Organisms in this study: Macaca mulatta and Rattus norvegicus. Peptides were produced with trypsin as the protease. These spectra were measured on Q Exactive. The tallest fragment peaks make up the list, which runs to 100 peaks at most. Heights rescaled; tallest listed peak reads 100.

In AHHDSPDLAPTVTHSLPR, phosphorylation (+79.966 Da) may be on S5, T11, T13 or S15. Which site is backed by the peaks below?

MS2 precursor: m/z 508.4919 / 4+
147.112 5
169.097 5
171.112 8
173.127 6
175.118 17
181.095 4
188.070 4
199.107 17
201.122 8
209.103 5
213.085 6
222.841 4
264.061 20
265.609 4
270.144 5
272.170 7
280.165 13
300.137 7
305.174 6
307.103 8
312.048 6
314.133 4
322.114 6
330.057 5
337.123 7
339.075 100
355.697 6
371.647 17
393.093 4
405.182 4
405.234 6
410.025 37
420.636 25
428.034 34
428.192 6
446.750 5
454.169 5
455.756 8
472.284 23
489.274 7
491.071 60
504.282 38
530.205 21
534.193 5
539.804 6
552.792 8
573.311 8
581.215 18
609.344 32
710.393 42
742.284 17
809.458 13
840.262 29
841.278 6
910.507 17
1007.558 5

Putting the modification on S5 matches b7^2 at 420.636, y9^2 at 504.282 and b7 at 840.262; putting it on T11 does not. ion(s): y9^2 at 504.282, y6 at 710.393 and b7 at 840.262 | fits: S5 | does not fit: T13. S5 accounts for y9^2 at 504.282, y5 at 609.344 and y6 at 710.393, which S15 cannot do. The peptide is AHHDS(+79.97)PDLAPTVTHSLPR; the site is S5.

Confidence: confident, 99%
Fragment ions: 175.118: y1; 272.170: y2; 472.284: y4; 609.344: y5; 305.174: y5^2; 710.393: y6; 355.697: y6^2; 809.458: y7; 405.234: y7^2; 910.507: y8; 455.756: y8^2; 1007.558: y9; 504.282: y9^2; 539.804: y10^2; 209.103: b2; 840.262: b7; 420.636: b7^2; 446.750: y8-H2O^2; 530.205: b5-H3PO4; 265.609: b5-H3PO4^2; 314.133: b6-H3PO4^2; 742.284: b7-H3PO4; 371.647: b7-H3PO4^2; 428.192: b8-H3PO4^2; 169.097: internal-AP; 171.112: internal-PT-CO; 173.127: internal-TV-CO; 181.095: internal-PT-H2O; 199.107: internal-PT; 201.122: internal-TV; 213.085: internal-PD; 270.144: internal-APT